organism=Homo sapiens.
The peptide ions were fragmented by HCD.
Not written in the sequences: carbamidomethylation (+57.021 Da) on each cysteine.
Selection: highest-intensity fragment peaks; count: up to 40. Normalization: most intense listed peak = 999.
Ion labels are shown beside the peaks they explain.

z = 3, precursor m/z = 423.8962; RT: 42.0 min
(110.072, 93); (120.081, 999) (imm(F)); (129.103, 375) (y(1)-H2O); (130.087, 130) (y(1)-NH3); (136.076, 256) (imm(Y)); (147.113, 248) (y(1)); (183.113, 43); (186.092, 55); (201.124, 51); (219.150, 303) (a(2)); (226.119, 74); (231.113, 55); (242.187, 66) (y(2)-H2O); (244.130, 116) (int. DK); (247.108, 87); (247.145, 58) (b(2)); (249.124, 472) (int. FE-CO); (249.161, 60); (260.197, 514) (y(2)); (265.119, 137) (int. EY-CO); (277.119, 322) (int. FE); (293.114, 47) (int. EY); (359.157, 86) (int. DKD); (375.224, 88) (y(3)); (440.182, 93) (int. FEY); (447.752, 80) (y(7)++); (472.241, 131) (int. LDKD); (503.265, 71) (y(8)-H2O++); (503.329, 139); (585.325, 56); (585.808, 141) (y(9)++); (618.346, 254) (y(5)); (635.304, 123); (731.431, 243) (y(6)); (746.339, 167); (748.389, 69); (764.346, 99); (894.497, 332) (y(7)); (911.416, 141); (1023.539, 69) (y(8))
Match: VFEYLDKDLK
Match probability: 0.99
Calculated monoisotopic mass: 1268.6653 Da
Precursor error: +1.2 ppm
Explained intensity: 81%
Bonds covered: 8 of 9
Observed mass: 1268.667 Da
Residues whose order the peaks leave open: D6-K7